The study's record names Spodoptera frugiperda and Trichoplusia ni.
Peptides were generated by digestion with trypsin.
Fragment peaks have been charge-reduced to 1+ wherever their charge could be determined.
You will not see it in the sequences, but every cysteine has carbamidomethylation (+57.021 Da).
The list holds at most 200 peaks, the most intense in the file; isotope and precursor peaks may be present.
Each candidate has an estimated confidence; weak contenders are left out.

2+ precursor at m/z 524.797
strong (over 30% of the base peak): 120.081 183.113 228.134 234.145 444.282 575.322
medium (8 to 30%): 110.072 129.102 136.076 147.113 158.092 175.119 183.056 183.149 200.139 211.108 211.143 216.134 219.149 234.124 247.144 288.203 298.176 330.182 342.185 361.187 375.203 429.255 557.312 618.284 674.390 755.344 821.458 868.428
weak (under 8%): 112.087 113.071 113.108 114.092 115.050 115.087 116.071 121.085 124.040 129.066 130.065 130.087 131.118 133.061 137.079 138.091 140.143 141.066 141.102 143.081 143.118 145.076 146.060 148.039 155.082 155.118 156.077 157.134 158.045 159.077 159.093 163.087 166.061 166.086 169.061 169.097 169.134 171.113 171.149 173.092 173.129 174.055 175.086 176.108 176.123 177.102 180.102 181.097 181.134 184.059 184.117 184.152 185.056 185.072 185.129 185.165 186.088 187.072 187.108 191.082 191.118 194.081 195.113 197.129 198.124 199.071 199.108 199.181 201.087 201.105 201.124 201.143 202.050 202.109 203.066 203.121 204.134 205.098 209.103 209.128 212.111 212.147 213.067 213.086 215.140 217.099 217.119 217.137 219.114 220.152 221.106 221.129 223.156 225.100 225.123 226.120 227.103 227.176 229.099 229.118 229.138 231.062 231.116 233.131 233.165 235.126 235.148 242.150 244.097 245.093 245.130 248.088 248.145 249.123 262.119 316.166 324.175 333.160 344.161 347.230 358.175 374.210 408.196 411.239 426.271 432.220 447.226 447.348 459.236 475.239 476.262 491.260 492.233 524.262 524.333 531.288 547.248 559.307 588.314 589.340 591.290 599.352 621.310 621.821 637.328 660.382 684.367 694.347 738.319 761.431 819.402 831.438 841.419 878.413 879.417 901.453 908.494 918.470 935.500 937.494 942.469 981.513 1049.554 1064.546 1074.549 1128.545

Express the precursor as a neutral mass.
In daltons, 1047.579, from (m/z − 1.00728) × 2.

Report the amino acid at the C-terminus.
Residue: lysine (K).

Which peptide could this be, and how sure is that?
LNFVMPISK [0.99]

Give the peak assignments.
147.113 (y_1), 234.145 (y_2), 347.230 (y_3), 444.282 (y_4), 575.322 (y_5), 674.390 (y_6), 821.458 (y_7), 935.500 (y_8), 228.134 (b_2), 375.203 (b_3), 129.102 (y_1-H2O), 130.087 (y_1-NH3), 216.134 (y_2-H2O), 217.119 (y_2-NH3), 426.271 (y_4-H2O), 557.312 (y_5-H2O), 918.470 (y_8-NH3), 211.108 (b_2-NH3), 358.175 (b_3-NH3), 200.139 (a_2), 173.129 (int(IS-CO)), 183.113 (int(IS-H2O)), 183.149 (int(PI-CO)), 201.105 (int(MP-CO)), 201.124 (int(IS)), 203.121 (int(VM-CO)), 211.143 (int(PI)), 219.149 (int(FV-CO)), 229.099 (int(MP)), 231.116 (int(VM)), 234.124 (int(NF-CO)), 247.144 (int(FV)), 262.119 (int(NF)), 298.176 (int(PIS)), 342.185 (int(MPI)), 361.187 (int(NFV)), 475.239 (int(FVMP)), 120.081 (Imm-F), 121.085 (Imm-F 13C), 184.117 (int(IS-H2O) 13C), 184.152 (int(PI-CO) 13C), 212.111 (b_2-NH3 13C), 212.147 (int(PI) 13C), 217.137 (y_2-H2O 13C), 220.152 (int(FV-CO) 13C), 229.138 (b_2 13C), 235.126 (int(NF-CO) 13C), 235.148 (y_2 13C), 248.145 (int(FV) 13C)